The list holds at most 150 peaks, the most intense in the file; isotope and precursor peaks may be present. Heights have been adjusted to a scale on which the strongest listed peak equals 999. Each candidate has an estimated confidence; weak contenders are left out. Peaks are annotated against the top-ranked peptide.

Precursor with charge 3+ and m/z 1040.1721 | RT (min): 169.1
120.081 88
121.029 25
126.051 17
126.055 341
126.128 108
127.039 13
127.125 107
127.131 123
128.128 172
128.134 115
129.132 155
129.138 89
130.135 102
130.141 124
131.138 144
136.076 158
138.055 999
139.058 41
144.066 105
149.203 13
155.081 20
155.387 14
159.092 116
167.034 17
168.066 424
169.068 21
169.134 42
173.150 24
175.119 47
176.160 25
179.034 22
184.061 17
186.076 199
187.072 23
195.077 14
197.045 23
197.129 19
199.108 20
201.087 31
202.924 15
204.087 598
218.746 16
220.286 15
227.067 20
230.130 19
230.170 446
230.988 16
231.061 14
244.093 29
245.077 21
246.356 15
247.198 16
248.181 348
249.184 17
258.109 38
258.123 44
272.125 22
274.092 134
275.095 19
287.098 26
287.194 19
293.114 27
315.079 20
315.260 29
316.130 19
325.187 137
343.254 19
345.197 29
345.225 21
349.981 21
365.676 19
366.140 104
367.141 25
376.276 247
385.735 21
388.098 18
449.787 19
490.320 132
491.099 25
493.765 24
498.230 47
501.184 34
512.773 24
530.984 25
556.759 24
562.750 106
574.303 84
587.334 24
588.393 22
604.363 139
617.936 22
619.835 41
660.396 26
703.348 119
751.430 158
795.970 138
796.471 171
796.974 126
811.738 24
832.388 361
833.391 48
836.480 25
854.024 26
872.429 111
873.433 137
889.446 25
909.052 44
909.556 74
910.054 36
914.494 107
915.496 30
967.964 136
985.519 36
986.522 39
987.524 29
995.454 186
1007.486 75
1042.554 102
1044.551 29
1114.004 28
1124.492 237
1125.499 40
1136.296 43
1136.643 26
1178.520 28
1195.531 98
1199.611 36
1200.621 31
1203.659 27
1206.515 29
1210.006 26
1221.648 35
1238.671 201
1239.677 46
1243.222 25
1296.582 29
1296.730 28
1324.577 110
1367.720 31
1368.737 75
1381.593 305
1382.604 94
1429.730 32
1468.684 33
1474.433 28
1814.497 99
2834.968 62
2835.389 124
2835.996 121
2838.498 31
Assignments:
376.276 → y1 +K(+229.16)
490.320 → y2 +N
604.363 → y3 +N
751.430 → y4 +F
914.494 → y5 +Y
1042.554 → y6 +Q
1238.671 → y8 +PV
619.835 → y8^2
1367.720 → y9 +E
574.303 → b3 +(+229.16)-SEQ
703.348 → b4 +E
832.388 → b5 +E
995.454 → b6 +Y
1124.492 → b7 +E
1195.531 → b8 +A
1324.577 → b9 +E
1381.593 → b10 +G
587.334 → y3-17
1221.648 → y8-17
1296.582 → a9
258.109 → internal-AEG
325.187 → internal-PVQ
120.081 → imm(F)
136.076 → imm(Y)
159.092 → imm(W)
230.170 → cleaved tag
126.128 → reporter ion
127.125 → reporter ion
127.131 → reporter ion
128.128 → reporter ion
128.134 → reporter ion
129.132 → reporter ion
129.138 → reporter ion
130.135 → reporter ion
130.141 → reporter ion
131.138 → reporter ion
833.391 → b5+i
915.496 → y5+i
1125.499 → b7+i
1239.677 → y8+i
1382.604 → b10+i
Ranking:
* (+229.16)-SEQEEYEAEGIAWEPVQYFNNK(+229.16) (0.99)
Mods: a TMT 6/10/11-plex tag on the N-terminus and a TMT 6/10/11-plex tag on K22
Elemental formula: C135[13C]8H206N30[15N]2O46
Theoretical neutral mass: 3117.4973 Da
Precursor error: -0.9 ppm
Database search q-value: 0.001
Protein: Unconventional myosin-Ic (MYO1C, O00159)
Species: Homo sapiens

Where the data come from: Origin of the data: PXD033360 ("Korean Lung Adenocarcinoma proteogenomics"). The sample analysed here came from Homo sapiens. Conditions of this sample: material: lung tissue; clinical group: never-smoker lung adenocarcinoma without EGFR or ALK alteration; extract: tryptic peptides, high-pH reversed-phase fraction, global proteome; fraction: 22. Proteins were cut into peptides with trypsin. Peptides were fragmented with HCD and the spectra were recorded on Q Exactive.